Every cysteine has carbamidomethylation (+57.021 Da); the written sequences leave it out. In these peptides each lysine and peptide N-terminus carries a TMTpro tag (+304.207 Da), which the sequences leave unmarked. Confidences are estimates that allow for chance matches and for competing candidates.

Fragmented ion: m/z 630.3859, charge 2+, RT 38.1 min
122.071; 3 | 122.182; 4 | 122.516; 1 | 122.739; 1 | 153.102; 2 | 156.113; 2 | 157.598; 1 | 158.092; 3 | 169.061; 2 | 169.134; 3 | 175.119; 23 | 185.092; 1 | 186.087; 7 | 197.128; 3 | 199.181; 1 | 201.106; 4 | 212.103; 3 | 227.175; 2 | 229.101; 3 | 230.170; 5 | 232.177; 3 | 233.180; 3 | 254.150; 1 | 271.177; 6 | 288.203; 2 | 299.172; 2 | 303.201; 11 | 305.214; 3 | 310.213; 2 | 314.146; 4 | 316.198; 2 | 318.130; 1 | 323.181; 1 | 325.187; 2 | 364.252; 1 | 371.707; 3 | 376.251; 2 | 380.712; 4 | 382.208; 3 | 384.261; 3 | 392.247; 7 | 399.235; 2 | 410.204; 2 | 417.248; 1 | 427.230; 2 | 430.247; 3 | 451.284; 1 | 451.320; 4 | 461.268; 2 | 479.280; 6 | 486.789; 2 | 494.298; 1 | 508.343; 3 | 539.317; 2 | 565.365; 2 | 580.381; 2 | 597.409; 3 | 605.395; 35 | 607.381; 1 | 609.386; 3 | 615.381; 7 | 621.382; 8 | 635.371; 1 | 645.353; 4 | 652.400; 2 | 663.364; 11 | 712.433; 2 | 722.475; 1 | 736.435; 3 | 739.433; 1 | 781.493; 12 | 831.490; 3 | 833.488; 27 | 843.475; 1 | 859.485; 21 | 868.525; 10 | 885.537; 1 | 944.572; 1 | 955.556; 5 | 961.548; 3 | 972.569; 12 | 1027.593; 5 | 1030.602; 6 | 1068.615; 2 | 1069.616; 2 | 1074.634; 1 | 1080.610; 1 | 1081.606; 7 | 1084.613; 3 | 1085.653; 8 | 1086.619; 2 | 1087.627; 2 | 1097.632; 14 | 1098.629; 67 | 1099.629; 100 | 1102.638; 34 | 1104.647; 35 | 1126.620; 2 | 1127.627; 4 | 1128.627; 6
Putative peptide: SSPSPVILR
Assignment confidence: firm
Modified residues: only the fixed ones
Molecular formula: C50[13C]7H99N13[15N]2O16
Theoretical neutral mass: 1258.7570 Da
Mass error: +0.2 ppm
Matched intensity: 24%
Cleavages seen: 6 of 8
Protein: Regulator of G-protein signaling 9 (Rgs9, O54828)
Residues: 439-447
Taxon: Mus musculus
Order taken from the database: P3-S4, P5-V6
Assigned peaks:
ion	m/z
y1+	175.119
y2+	288.203
y5+	597.409
y7+	781.493
y8+	868.525
b1+	392.247
b2+	479.280
b4+	663.364
b6+	859.485
b7+	972.569
b8+	1085.653
y1-NH3+	158.092
y2-NH3+	271.177
y3-NH3+	384.261
y5-NH3+	580.381
b2-H2O+	461.268
b4-H2O+	645.353
a1+	364.252
a2+	451.284
a4+	635.371
a6+	831.490
a7+	944.572
precursor-H2O++	621.382
internal PVI	310.213
internal PSPVI	494.298
internal PSPVIL	607.381
tag ion	305.214

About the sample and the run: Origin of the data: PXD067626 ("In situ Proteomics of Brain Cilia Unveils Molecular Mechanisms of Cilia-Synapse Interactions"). The analysed material came from Mus musculus. Experimental condition: extract: streptavidin-enriched biotinylated proteins; fraction: fraction 8. Digestion of the proteins employed trypsin. Spectra were acquired by HCD fragmentation.